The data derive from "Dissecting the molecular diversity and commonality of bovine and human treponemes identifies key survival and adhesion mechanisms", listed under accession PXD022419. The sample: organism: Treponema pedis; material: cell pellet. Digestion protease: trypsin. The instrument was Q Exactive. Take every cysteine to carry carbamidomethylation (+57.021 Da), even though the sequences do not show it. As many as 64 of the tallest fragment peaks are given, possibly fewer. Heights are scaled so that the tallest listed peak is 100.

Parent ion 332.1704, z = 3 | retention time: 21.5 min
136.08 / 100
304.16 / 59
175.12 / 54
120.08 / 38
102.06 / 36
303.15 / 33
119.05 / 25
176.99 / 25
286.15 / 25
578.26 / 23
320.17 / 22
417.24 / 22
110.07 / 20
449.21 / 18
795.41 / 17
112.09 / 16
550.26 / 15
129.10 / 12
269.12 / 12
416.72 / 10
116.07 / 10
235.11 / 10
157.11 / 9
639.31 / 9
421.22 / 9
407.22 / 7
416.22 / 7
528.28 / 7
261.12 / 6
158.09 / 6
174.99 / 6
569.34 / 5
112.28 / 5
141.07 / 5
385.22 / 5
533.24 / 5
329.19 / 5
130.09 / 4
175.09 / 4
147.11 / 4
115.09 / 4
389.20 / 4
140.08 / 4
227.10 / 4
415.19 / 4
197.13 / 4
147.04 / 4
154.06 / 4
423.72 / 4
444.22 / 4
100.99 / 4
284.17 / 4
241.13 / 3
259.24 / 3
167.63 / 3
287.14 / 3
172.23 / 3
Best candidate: YREELER (very high, 99%)
Molecular formula: C42H67N13O15
Monoisotopic mass: 993.4880 Da
Share of listed intensity explained: 60%
Cleavages seen: 6 of 6
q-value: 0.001
From protein: Ribonuclease Y (rny, S6A3K1)
Position in protein: 129-135
Order not fixed by the main ion series: none
Marked peaks: 102.06 -> immonium E | 112.09 -> immonium R-NH3 | 136.08 -> immonium Y | 157.11 -> y1-H2O | 158.09 -> y1-NH3 | 175.12 -> y1 | 286.15 -> y2-H2O | 287.14 -> y2-NH3 | 303.15 -> b2-NH3 | 304.16 -> y2 | 320.17 -> b2 | 407.22 -> y6-H2O 2+ | 415.19 -> internal REE | 416.22 -> y6 2+ | 417.24 -> y3 | 421.22 -> a3 | 449.21 -> b3 | 528.28 -> y4-H2O | 578.26 -> b4